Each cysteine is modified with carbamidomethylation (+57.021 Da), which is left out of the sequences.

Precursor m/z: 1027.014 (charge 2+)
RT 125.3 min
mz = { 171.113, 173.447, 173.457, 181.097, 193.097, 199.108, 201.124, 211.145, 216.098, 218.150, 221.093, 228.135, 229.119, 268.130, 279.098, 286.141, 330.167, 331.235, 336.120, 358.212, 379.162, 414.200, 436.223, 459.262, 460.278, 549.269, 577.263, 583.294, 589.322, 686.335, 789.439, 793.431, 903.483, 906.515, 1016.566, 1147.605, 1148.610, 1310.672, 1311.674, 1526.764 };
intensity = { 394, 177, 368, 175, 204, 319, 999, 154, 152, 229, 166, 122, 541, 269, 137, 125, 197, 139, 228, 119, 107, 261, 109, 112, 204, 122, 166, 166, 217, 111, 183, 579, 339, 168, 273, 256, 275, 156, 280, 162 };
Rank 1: DITPTSQYMINSIEELAK (99%)
Mods: none; Cleavages seen: 11 of 17; Protein's organism: Fusobacterium nucleatum; Observed mass: 2052.013 Da; Order not fixed by the main ion series: D1-I2, P4-Q7, S12-I13, A17-K18
Fragment matches: 218.150 (y2) | 331.235 (y3) | 460.278 (y4) | 589.322 (y5) | 789.439 (y7) | 903.483 (y8) | 1016.566 (y9) | 1147.605 (y10) | 1310.672 (y11) | 229.119 (b2) | 330.167 (b3) | 201.124 (a2) | 268.130 (internal PTS-H2O) | 286.141 (internal PTS) | 379.162 (internal SQY) | 414.200 (internal PTSQ) | 577.263 (internal PTSQY) | 1148.610 (y10 M+1)

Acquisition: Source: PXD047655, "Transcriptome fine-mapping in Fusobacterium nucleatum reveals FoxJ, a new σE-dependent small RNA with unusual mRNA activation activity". Sample: Fusobacterium nucleatum subsp. nucleatum ATCC 23726. Experimental condition: strain: ATCC 23726; material: cells; genome: NZ_CP028109.1. The enzyme used for digestion was trypsin. MS instrument: Orbitrap Fusion | fragmentation: HCD.